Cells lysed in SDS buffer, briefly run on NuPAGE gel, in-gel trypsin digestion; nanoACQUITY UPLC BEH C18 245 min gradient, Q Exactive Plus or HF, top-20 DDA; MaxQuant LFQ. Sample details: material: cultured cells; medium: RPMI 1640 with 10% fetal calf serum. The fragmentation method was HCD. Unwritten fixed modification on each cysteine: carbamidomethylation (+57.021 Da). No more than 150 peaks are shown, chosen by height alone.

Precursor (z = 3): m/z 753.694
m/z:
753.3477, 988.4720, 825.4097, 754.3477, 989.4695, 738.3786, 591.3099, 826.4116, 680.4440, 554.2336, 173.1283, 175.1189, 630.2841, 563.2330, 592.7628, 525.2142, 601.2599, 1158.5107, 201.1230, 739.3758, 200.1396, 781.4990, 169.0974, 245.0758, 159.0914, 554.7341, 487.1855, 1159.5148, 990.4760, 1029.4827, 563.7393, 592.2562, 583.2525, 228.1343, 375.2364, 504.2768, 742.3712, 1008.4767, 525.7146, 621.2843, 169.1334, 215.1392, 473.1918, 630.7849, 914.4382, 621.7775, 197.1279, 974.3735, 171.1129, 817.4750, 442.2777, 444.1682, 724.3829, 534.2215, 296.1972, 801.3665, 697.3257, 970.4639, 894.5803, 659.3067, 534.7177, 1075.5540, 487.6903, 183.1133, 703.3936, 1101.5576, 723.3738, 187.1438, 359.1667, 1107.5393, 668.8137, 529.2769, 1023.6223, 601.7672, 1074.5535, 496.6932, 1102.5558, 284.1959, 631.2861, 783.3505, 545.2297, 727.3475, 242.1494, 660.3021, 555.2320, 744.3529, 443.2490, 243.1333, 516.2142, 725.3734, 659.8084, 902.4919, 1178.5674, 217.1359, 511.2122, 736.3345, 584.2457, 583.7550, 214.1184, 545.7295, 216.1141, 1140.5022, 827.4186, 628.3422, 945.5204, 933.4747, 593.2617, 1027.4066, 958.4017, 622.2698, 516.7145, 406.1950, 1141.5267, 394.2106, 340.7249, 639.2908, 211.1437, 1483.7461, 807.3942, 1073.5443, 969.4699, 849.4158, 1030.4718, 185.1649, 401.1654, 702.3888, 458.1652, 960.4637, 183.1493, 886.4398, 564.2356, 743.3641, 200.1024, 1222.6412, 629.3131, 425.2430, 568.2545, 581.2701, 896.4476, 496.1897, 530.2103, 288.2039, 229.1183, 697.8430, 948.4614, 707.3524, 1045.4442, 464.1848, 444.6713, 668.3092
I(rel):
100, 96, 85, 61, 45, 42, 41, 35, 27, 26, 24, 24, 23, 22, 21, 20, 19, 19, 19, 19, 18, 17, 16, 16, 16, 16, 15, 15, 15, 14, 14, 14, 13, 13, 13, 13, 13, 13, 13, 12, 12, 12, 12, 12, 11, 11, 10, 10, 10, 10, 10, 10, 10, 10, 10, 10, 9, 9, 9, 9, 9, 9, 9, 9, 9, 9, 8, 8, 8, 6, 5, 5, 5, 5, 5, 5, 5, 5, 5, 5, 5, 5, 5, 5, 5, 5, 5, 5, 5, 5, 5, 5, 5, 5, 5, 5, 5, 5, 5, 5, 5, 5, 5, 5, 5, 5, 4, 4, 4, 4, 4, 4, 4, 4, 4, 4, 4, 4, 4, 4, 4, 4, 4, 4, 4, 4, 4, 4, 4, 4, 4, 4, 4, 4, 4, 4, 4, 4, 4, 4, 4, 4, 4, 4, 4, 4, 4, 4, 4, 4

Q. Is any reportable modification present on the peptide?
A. No modifications to list.

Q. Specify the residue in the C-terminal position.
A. The residue is arginine (R).

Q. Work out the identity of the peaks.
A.
175.1189	y_1
288.2039	y_2
375.2364	y_3
504.2768	y_4
591.3099	y_5
738.3786	y_6
825.4097	y_7
988.4720	y_8
1101.5576	y_9
201.1230	b_2
443.2490	b_4
629.3131	b_6
801.3665	b_8
914.4382	b_9
1029.4827	b_10
1158.5107	b_11
807.3942	y_7-18
970.4639	y_8-18
183.1133	b_2-18
296.1972	b_3-18
425.2430	b_4-18
783.3505	b_8-18
1140.5022	b_11-18
173.1283	a_2
401.1654	internal-DGLD
406.1950	internal-EIY
739.3758	y_6 isotope
826.4116	y_7 isotope
827.4186	y_7 2nd isotope
989.4695	y_8 isotope
990.4760	y_8 2nd isotope
1102.5558	y_9 isotope
1159.5148	b_11 isotope

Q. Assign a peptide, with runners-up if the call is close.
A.
- ISLEGEDGLDEIYSFSESLR, near certain, 99%

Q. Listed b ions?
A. b2, b4, b6, b8, b9, b10 and b11.

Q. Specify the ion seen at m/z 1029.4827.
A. It is b_10 at m/z 1029.4827: the first 10 residues (ISLEGEDGLD), charge 1+.

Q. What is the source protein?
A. X-ray repair cross-complementing protein 5 (XRCC5, P13010), residues 213 to 232.